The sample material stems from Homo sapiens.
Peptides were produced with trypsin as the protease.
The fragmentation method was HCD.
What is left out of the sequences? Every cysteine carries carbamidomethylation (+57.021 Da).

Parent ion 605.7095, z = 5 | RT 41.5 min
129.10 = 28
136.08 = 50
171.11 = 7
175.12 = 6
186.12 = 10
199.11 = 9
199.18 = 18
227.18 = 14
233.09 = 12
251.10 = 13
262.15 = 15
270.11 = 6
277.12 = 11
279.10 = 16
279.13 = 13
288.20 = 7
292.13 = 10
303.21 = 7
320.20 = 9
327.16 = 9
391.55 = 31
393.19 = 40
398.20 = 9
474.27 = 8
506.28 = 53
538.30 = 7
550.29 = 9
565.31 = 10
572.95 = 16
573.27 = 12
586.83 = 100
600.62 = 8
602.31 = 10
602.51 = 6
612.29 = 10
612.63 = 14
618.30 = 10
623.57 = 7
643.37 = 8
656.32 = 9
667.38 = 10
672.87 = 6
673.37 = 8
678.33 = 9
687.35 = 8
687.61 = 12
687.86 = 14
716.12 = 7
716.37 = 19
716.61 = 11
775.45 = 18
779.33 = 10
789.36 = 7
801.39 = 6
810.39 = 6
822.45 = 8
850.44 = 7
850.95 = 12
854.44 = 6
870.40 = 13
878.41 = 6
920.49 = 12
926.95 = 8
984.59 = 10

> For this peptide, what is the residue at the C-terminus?
Arginine (R)

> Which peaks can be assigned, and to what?
175.12 y(1); 262.15 y(2); 393.19 y(3); 506.28 y(4); 775.45 y(7); 538.30 y(10)^2; 586.83 y(11)^2; 391.55 y(11)^3; 643.37 y(12)^2; 673.37 y(18)^3; 716.37 y(19)^3; 854.44 y(22)^3; 279.10 b(2); 779.33 b(6); 878.41 b(7); 870.40 b(14)^2; 926.95 b(15)^2; 618.30 b(15)^3; 251.10 a(2); 602.31 prec-17^5; 171.11 int. GL; 186.12 int. GK; 270.11 int. PGD; 398.20 int. PGDK; 136.08 Y immonium; 602.51 prec-17^5 iso1

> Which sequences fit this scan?
YDGKWEVEEMKESKLPGDKGLVLMSR, confident, 99%

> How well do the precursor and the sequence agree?
m/z (calc) = 605.7092; error = +0.5 ppm.

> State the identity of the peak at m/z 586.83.
The peak at m/z 586.83 is the ion y(11)^2, which here means the last 11 residues (PGDKGLVLMSR), charge 2+.